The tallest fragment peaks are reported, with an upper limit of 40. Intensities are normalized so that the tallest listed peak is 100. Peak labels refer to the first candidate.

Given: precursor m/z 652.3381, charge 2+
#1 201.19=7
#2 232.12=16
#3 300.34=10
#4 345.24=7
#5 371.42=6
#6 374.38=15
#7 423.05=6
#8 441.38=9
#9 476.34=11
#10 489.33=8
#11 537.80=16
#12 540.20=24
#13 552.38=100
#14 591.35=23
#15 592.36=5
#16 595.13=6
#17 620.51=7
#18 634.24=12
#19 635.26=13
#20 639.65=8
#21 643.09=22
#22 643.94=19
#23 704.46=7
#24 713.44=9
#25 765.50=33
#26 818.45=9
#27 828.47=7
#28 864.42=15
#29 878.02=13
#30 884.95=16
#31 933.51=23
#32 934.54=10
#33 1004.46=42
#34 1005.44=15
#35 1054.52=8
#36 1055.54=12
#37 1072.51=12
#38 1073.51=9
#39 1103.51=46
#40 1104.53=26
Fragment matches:
- 201.19: b2
- 232.12: y2
- 300.34: b3
- 345.24: y3
- 371.42: b4
- 476.34: y4
- 552.38: y10^2+
- 591.35: y5
- 592.36: y5 13C
- 704.46: y6
- 713.44: b7
- 818.45: y7
- 828.47: b8
- 933.51: y8
- 934.54: y8 13C
- 1004.46: y9
- 1005.44: y9 13C
- 1054.52: b10-18
- 1055.54: b10-17
- 1072.51: b10
- 1073.51: b10 13C
- 1103.51: y10
- 1104.53: y10 13C
Hits: {"TVVADNLDMIGR": "very strong"}
Intensity explained: 64%; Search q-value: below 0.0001

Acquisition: The study's record names Bathymodiolus thermophilus and Bathymodiolus azoricus. Conditions of this sample: material: gill tissue. Proteins were subjected to digestion with trypsin. Fragment m/z values are accurate only to about 0.5.